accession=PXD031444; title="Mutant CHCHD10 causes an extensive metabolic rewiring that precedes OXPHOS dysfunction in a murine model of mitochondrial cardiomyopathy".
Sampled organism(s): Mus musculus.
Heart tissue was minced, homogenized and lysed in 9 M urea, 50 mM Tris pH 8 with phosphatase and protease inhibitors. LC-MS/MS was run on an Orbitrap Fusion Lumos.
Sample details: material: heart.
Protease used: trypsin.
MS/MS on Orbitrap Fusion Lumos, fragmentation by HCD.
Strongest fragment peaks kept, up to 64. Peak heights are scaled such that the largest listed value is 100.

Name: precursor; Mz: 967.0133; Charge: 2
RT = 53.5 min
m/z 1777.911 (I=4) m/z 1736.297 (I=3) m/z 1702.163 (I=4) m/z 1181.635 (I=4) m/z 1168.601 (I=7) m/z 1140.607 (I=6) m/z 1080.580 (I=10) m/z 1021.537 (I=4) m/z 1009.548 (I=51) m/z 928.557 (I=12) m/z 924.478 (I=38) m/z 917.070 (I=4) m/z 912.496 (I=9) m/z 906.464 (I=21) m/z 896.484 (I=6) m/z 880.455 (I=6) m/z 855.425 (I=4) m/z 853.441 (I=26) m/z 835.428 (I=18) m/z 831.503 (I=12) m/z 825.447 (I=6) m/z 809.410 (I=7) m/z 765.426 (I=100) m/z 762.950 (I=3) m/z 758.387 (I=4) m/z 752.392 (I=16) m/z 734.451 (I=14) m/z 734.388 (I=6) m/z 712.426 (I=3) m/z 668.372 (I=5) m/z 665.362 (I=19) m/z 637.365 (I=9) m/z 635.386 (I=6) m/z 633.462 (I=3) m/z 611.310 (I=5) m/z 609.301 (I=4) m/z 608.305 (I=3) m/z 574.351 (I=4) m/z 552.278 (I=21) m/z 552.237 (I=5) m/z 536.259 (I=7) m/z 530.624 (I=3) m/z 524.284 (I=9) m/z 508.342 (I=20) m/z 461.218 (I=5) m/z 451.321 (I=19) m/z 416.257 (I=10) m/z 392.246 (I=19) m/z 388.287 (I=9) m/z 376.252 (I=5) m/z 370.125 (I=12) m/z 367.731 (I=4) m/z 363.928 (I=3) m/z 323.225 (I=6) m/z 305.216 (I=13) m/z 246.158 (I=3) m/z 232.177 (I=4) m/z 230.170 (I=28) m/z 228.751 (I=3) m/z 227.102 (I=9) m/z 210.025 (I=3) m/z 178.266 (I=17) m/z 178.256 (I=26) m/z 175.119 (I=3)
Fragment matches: y4 = 765.43, y6 = 1009.55, b6 = 924.48, b5 = 853.44, b6-H2O = 906.46, b2 = 552.28, y2 = 508.34, b3 = 665.36, b1 = 392.25, y1 = 451.32, b5-H2O = 835.43, b4 = 752.39, tag ion = 305.22, y7 = 1080.58, y5 = 912.50, a3 = 637.37, a2 = 524.28, b8 = 1168.60, a6 = 896.48, a5 = 825.45, a8 = 1140.61, b4-H2O = 734.39, y3 = 668.37, b7 = 1021.54, y8 = 1181.64
Possible peptides:
- [TMTpro]-SC[Carbamidomethyl]ISTAPFPC[Carbamidomethyl]GK[TMTpro] (99%)
Error: +1.4 ppm
Bond coverage: 11 of 11
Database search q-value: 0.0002